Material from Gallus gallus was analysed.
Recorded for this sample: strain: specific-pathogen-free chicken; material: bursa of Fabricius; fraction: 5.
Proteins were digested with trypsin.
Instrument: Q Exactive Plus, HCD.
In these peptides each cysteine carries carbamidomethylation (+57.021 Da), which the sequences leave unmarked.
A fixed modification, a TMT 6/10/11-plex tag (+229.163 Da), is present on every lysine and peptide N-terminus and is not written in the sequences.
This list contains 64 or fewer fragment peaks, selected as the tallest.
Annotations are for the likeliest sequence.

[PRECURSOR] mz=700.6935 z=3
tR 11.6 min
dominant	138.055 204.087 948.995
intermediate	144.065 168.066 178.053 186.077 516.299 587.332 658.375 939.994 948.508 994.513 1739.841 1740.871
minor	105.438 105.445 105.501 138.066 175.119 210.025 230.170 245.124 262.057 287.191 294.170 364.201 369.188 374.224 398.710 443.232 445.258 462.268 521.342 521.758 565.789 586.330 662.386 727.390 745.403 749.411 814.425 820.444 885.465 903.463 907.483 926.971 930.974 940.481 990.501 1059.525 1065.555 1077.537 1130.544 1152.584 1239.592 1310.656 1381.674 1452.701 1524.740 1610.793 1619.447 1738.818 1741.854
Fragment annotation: 175.119 [y(1) +R], 462.268 [y(4) +TVS], 662.386 [y(6) +TV], 749.411 [y(7) +S], 820.444 [y(8) +A], 907.483 [y(9) +S], 994.513 [y(10) +S], 1065.555 [y(11) +A], 1152.584 [y(12) +S], 1310.656 [y(14) +AS], 1381.674 [y(15) +A], 1452.701 [y(16) +A], 1610.793 [y(18) +SA], 287.191 [b(1) +G], 374.224 [b(2) +S], 445.258 [b(3) +A], 516.299 [b(4) +A], 587.332 [b(5) +A], 658.375 [b(6) +A], 745.403 [b(7) +S], 903.463 [b(9) +SA], 990.501 [b(10) +S], 1077.537 [b(11) +S], 245.124 [y(2)-NH3], 727.390 [b(7)-H2O], 814.425 [b(8)-H2O], 885.465 [b(9)-H2O], 1059.525 [b(11)-H2O], 1130.544 [b(12)-H2O], 138.055 [oxonium HexNAc fragment], 144.065 [oxonium HexNAc fragment], 168.066 [oxonium HexNAc-2H2O], 186.077 [oxonium HexNAc-H2O], 204.087 [oxonium HexNAc], 948.995 [Y0++], 230.170 [intact tag]
Peptide candidates:
1. GSAAAASSASSASTVTVSR plus O-linked sugar of composition HexNAc1 (+203.079 Da), site not determined | 0.90
Precursor neutral mass: 2099.059 Da